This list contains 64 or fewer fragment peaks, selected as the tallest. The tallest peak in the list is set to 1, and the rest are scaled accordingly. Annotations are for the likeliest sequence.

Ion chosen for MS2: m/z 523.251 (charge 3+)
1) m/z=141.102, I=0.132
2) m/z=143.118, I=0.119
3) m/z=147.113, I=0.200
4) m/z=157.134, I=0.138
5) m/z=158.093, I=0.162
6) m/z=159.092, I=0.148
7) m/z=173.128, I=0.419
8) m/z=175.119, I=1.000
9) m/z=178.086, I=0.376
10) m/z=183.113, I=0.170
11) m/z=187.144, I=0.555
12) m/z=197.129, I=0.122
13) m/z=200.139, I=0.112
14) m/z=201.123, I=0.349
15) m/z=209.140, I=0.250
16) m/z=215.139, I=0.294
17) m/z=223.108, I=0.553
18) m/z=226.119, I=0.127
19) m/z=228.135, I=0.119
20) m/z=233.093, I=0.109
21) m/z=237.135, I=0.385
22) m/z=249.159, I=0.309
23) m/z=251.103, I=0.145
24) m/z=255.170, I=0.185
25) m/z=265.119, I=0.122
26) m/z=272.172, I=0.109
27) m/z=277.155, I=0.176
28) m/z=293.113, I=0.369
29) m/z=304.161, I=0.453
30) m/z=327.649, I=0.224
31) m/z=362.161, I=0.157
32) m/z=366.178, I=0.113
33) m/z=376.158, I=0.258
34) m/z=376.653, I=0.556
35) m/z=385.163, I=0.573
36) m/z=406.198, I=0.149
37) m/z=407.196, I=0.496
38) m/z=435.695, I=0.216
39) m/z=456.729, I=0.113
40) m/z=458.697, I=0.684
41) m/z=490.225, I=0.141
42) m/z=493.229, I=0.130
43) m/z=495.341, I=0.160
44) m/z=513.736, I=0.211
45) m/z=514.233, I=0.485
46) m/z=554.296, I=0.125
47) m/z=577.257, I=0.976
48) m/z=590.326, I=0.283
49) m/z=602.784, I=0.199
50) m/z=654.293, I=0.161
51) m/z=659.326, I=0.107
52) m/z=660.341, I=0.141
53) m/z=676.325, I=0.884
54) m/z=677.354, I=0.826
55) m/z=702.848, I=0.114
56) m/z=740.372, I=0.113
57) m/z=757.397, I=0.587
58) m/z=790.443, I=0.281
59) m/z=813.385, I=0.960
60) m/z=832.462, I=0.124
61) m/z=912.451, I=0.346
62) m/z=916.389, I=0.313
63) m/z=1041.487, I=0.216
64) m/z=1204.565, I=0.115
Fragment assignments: [(175.119, "y1 +R"), (304.161, "y2 +E"), (490.225, "y4 +GE"), (577.257, "y5 +S"), (676.325, "y6 +V"), (813.385, "y7 +H"), (407.196, "y7++"), (912.451, "y8 +V"), (456.729, "y8++"), (1041.487, "y9 +E"), (1204.565, "y10 +Y"), (602.784, "y10++"), (659.326, "y11++ +L"), (702.848, "y12++ +S"), (251.103, "b2 +YS"), (158.093, "y1-NH3"), (233.093, "b2-H2O"), (223.108, "a2"), (366.178, "internal EVH"), (406.198, "internal LYE"), (493.229, "internal SLYE")]
Candidate: YSLYEVHVSGEER, probability 99%
Modified residues: none; Formula: C69H102N18O24; Monoisotopic mass: 1566.7314 Da; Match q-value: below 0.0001; Protein match: Afadin (AFDN, A0A3Q2L1F7); Protein's organism: Equus caballus; Residues the ladder does not order: G10-E11

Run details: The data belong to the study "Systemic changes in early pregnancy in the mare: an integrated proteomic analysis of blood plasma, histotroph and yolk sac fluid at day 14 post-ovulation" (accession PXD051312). The sample was sourced from Equus caballus. The proteins underwent trypsin digestion. Peptides were fragmented with HCD.